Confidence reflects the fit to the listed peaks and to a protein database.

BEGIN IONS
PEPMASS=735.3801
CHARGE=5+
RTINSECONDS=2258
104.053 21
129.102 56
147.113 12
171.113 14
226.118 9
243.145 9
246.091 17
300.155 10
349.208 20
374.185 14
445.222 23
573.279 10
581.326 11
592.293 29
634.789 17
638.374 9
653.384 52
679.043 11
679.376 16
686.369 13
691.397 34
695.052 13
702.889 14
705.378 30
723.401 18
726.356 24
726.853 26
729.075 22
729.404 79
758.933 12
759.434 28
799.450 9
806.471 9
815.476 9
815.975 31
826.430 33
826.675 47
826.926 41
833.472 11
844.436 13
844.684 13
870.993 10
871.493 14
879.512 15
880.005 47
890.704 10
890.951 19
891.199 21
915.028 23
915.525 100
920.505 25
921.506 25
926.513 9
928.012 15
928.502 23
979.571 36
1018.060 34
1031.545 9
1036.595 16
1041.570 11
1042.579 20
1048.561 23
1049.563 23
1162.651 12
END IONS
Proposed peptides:
  LGEAPSFGHTIFEHDPSGAAADAYLKAAREFIKR, probability 0.60
  another sequence or form, probability 0.40
Neutral mass: 3671.864 Da
Peak assignments: 171.113 (b2), 300.155 (b3), 679.043 (y19 3+), 679.376 (y19 3+ M+1), 1018.060 (y19 2+)
Looks chimeric with: MNKAQLIELIQSKLGADTTK/3 at m/z 734.75, with 147.113 (y1), 246.091 (b2), 349.208 (y3), 374.185 (b3), 445.222 (b4), 573.279 (b5), 592.293 (y6), 686.369 (b6), 705.378 (y7), 799.450 (b7), 833.472 (y8), 920.505 (y9), 1041.570 (b9), 1048.561 (y10)

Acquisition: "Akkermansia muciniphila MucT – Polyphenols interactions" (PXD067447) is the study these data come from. The sample comes from Akkermansia muciniphila ATCC BAA-835. The sample: strain: MucT (ATCC BAA-835); material: cells; medium: basal medium; treatment: vehicle control; time: 21 h. Proteolysis was carried out with trypsin. Note that the data were acquired on Orbitrap Exploris 480 with HCD fragmentation.